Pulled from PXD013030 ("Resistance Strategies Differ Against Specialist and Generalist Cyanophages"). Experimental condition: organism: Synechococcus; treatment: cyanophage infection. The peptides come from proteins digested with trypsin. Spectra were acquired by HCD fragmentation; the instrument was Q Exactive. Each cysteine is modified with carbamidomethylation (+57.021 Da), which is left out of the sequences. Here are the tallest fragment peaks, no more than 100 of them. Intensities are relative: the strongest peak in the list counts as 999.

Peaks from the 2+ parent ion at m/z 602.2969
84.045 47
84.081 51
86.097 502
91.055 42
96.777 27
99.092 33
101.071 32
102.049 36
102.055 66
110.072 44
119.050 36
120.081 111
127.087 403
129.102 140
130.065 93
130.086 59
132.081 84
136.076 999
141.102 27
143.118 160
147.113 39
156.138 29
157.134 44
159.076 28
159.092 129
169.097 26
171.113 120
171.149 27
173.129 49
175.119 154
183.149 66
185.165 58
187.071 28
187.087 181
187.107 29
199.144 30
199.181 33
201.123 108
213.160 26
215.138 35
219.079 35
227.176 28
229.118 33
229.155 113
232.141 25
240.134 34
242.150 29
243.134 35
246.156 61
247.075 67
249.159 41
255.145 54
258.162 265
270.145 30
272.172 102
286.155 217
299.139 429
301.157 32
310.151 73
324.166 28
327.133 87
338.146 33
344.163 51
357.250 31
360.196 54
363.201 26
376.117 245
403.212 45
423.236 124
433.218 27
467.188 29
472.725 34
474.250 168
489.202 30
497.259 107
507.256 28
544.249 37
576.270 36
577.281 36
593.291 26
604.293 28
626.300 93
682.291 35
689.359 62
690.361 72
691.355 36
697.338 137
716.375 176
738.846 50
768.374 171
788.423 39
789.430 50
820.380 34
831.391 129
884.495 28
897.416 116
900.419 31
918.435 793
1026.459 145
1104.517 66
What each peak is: imm. E-H2O (84.045) | imm. L/I (86.097) | imm. E (102.055) | imm. W (159.092) | y1 (175.119) | y2-NH3 (255.145) | a2 (258.162) | y2 (272.172) | b2 (286.155) | y3 (403.212) | y4 (474.250) | y9-NH3 2+ (544.249) | parent-H2O 2+ (593.291) | y6 (716.375) | y8-H2O (900.419) | y8 (918.435) | y9 (1104.517)
Top hit: VWSDLEAMPR
ID confidence: secure, 99%
Next best: none in contention
PTMs: none
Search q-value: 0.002
Observed mass: 1202.579 Da
Residues whose order the peaks leave open: S3-D4, L5-E6